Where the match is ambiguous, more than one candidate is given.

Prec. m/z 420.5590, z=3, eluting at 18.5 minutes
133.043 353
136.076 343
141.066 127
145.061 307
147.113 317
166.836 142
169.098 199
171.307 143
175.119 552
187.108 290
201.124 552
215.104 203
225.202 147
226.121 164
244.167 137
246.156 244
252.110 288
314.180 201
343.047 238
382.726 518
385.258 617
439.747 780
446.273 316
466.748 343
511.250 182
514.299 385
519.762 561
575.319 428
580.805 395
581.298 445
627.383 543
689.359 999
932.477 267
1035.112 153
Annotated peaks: 175.119 (y1); 246.156 (y2); 446.273 (y4); 575.319 (y5); 689.359 (y6); 932.477 (y8); 466.748 (y8^2); 580.805 (y10^2); 215.104 (b2); 187.108 (a2)
Ranking: {"VDLDKNESLAR": "99%"}
Mods: none
Precursor mass error: +2.7 ppm
Backbone bonds with an ion: 8 of 10
Measured neutral mass: 1258.655 Da

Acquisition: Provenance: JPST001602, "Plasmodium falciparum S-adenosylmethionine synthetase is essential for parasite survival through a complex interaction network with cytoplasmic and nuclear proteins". Sample conditions: organism: Plasmodium falciparum; strain: NF54; extract: streptavidin pull-down of biotinylated proteins; method: nanoLC-MS/MS Orbitrap Exploris 480 DDA positive mode. Digest: trypsin. Peptides were fragmented with HCD.